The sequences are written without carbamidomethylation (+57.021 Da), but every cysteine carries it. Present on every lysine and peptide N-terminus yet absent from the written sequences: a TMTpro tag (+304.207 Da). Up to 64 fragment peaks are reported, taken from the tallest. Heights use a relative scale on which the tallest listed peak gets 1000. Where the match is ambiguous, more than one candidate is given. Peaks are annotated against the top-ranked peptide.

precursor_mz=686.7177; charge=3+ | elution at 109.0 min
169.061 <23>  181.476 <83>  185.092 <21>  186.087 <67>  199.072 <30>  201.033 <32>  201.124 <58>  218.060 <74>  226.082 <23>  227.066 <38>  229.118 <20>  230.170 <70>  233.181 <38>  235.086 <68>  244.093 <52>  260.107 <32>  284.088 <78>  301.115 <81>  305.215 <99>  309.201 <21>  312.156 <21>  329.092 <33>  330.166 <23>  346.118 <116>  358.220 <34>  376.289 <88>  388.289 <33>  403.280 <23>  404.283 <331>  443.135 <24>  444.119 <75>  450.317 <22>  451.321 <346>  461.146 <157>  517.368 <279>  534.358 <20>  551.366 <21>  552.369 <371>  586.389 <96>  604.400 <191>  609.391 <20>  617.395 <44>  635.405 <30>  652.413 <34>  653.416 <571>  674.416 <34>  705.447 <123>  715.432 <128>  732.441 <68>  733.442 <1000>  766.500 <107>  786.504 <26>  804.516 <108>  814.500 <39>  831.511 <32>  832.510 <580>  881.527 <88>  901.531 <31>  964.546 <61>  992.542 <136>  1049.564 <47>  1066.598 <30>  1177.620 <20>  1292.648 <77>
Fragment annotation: y1+ +K 451.321, y2+ +T 552.369, y3+ +T 653.416, y4+ +I 766.500, y5+ +D 881.527, y7+ +GQ 1066.598, b1+ +V 404.283, b2+ +L 517.368, b3+ +S 604.400, b4+ +E 733.442, b5+ +V 832.510, b6+ +C 992.542, b7+ +G 1049.564, b8+ +Q 1177.620, b9+ +D 1292.648, y2-H2O+ 534.358, y3-H2O+ 635.405, b3-H2O+ 586.389, b4-H2O+ 715.432, b5-H2O+ 814.500, a1+ 376.289, a4+ 705.447, a5+ 804.516, a6+ 964.546, internal GQ 186.087, internal LS 201.124, internal CG 218.060, internal EV 229.118, internal QD 244.093, internal VC 260.107, internal GQD 301.115, internal LSE-H2O 312.156, internal LSE 330.166, internal CGQ 346.118, internal CGQD 461.146, tag ion 305.215
Putative peptide: VLSEVCGQDITTK (firm, 99%)
Chemical formula: C76[13C]14H154N18[15N]4O29S | Error: -0.5 ppm | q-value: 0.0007 | Observed mass: 2057.131 Da | Peptide ends: one end was not made by the enzyme | Residues whose order the peaks leave open: none

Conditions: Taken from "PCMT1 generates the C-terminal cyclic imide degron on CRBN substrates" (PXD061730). The study covers Homo sapiens and Mus musculus. The sample: run type: fraction series; material: hippocampus; tmt channels: wild type and Crbn knockout mice (4 each); fraction: 7. Protease for the digest: trypsin. Fragmentation by HCD; spectra measured on Orbitrap Eclipse.